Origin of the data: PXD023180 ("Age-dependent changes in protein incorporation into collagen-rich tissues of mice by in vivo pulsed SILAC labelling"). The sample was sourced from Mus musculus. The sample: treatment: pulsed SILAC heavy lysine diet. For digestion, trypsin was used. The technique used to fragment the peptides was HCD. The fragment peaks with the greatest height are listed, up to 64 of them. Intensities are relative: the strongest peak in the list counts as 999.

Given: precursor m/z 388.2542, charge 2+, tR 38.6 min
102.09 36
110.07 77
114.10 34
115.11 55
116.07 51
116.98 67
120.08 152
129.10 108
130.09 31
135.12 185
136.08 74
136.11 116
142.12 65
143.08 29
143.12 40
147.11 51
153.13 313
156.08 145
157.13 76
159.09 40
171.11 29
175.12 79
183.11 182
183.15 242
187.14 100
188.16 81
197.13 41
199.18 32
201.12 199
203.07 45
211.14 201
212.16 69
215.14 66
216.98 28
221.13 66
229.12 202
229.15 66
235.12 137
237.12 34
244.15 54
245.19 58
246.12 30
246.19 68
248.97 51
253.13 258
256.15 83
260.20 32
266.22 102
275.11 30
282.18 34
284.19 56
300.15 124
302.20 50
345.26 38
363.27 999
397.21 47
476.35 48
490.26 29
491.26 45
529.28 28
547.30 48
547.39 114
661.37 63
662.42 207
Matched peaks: y1 +K(+6) 153.13, y2 +I 266.22, y3 +P 363.27, y4 +I 476.35, y5 +A 547.39, y6 +D 662.42, b2 +ID 229.12, b3 +A 300.15, y1-H2O 135.12, y1-NH3 136.11, y3-H2O 345.26, a2 201.12, AIP internal 282.18, DAIP internal 397.21
Putative peptide: IDAIPIK(+6) 50%; LDAIPIK(+6) 50%
I/L variants: identical fragment masses.
Measured neutral mass: 774.494 Da